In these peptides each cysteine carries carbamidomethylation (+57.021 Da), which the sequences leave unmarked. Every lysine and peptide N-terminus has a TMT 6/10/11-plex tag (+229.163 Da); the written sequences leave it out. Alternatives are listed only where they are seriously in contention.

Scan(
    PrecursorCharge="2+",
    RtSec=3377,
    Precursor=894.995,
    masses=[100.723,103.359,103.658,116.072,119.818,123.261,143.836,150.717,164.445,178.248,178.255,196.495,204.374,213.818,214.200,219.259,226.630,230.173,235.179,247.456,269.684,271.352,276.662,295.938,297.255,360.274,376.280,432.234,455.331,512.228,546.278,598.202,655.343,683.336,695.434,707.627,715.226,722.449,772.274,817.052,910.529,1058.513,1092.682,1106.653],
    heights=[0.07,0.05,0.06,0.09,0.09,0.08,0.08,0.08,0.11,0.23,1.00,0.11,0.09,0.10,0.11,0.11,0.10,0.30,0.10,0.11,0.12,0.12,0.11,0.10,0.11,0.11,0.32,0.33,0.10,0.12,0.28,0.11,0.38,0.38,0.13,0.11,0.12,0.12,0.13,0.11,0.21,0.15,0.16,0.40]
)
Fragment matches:
* 376.280 = y(1)
* 695.434 = y(4)
* 910.529 = y(6)
* 1106.653 = y(8)
* 432.234 = b(2)
* 546.278 = b(3)
* 683.336 = b(4)
* 655.343 = a(4)
* 230.173 = tag ion
Shortlist:
1. SDNHPVSQGYVK - 0.99
Modified residues: only the fixed ones
Formula: C73[13C]8H127N19[15N]2O24
Calculated mass: 1787.9572 Da
Cleavages seen: 6 of 11
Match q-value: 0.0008
Protein match: TRAP dicarboxylate transporter, DctP subunit (Dhaf_4633, B8FXN3)
Species: Desulfitobacterium hafniense
Measured neutral mass: 1787.975 Da
Residues the ladder does not order: S1-D2, P5-V6, S7-Q8, G9-V11

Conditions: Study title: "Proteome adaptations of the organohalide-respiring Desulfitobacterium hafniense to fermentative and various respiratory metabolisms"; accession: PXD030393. Derived from Desulfitobacterium hafniense DCB-2. The sample: strain: DCB-2; material: cells; extract: OFF-Gel peptide fraction; fraction: 09. The protease here was trypsin. Acquisition details: instrument Orbitrap Fusion Lumos, fragmentation HCD.